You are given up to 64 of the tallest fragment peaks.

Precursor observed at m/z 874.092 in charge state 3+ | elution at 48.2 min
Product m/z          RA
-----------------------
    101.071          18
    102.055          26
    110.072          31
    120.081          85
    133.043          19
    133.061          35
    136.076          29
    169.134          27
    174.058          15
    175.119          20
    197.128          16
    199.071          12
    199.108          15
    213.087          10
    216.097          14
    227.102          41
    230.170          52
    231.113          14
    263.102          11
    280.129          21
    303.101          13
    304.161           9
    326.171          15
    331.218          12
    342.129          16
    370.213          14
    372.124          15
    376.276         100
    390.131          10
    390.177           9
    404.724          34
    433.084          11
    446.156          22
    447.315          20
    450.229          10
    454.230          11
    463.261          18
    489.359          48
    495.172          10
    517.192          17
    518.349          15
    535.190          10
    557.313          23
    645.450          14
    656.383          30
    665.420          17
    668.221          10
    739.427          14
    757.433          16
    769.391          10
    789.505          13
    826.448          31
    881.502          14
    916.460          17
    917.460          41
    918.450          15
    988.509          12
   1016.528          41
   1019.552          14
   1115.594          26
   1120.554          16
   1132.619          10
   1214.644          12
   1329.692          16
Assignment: (tmt)-TPEVTC(cam)VVVDVSQEDPEVQFN
Match probability: 0.99
Modified residues: a TMT 6/10/11-plex tag on the N-terminus and carbamidomethylation on C6
Molecular formula: C110[13C]4H179N26[15N]O41S
Calculated monoisotopic mass: 2619.2577 Da
Bond coverage: 10 of 20
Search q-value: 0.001
Source protein: Immunoglobulin heavy constant gamma 4 (IGHG4, P01861)
Protein's organism: Homo sapiens
Cleavage: one end was not made by the enzyme
Order not fixed by the main ion series: P2-E3, V9-D10, V11-Q19
Assigned peaks: 133.061 y_1+ +N | 280.129 y_2+ +F | 331.218 b_1+ +(tmt)-T | 557.313 b_3+ +PE | 656.383 b_4+ +V | 757.433 b_5+ +T | 917.460 b_6+ +C(cam) | 1016.528 b_7+ +V | 1115.594 b_8+ +V | 1329.692 b_10+ +VD | 263.102 y_2-NH3+ | 390.177 y_3-H2O+ | 326.171 internal PEV | 342.129 internal EDP | 454.230 internal PEVQ | 101.071 immonium Q | 102.055 immonium E | 120.081 immonium F | 133.043 immonium C(cam) | 230.170 tag ion

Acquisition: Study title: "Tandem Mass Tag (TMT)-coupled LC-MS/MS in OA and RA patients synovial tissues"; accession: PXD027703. Species: Homo sapiens. Quantitative proteomics comparing synovial tissue from rheumatoid arthritis and osteoarthritis patients undergoing joint replacement. Patient samples were pooled into three groups per disease, TMT-labelled, combined into one multiplex and fractionated by high pH reversed phase; each run is one fraction of the mixed sample. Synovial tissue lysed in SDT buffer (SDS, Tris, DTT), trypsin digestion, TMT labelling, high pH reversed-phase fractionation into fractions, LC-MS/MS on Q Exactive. The digesting enzyme was trypsin. Instrument: Q Exactive, HCD.